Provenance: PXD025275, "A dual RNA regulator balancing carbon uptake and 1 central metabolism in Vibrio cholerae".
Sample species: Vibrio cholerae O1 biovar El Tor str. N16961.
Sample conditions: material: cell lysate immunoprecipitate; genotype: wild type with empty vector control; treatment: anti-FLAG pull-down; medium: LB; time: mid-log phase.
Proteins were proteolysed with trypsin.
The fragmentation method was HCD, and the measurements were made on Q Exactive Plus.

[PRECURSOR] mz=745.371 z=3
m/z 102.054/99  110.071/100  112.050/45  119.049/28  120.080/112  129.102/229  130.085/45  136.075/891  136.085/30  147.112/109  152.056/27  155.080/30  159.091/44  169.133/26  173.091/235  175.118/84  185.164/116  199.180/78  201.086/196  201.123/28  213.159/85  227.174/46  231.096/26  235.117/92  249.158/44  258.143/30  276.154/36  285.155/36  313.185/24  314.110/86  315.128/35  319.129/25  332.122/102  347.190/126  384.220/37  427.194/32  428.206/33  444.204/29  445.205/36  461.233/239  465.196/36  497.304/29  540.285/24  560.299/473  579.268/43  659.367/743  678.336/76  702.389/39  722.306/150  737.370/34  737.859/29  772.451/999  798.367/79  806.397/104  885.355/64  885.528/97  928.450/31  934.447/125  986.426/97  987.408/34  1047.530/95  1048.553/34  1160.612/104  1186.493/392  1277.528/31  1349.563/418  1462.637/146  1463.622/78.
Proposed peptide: AEYTPHVDTGDYIIVVNAEK
Estimated confidence: 99%
Modifications: none
Molecular formula: C100H152N24O34
Calculated monoisotopic mass: 2233.0903 Da
Share of listed intensity explained: 75%
Backbone bonds with an ion: 12 of 19
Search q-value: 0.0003
From protein: Large ribosomal subunit protein uL13 (rplM, Q9KUF1)
Protein's organism: Vibrio cholerae
Measured neutral mass: 2233.091 Da
Order taken from the database: A1-E2, Y3-T4, P5-V7, D8-D11
Annotated peaks: y(1) +K 147.112 | y(2) +E 276.154 | y(3) +A 347.190 | y(4) +N 461.233 | y(5) +V 560.299 | y(6) +V 659.367 | y(7) +I 772.451 | y(8) +I 885.528 | b(2) +AE 201.086 | b(4) +YT 465.196 | b(7) +PHV 798.367 | b(11) 1186.493 | b(12) +Y 1349.563 | b(13) +I 1462.637 | y(1)-H2O 129.102 | y(1)-NH3 130.085 | y(2)-H2O 258.143 | y(4)-NH3 444.204 | a(2) 173.091 | IV-CO internal 185.164 | II-CO internal 199.180 | IV internal 213.159 | II internal 227.174 | PH internal 235.117 | VNA internal 285.155 | VVN internal 313.185 | NAE internal 315.128 | VVNA internal 384.220 | E immonium 102.054 | H immonium 110.071 | Y immonium 136.075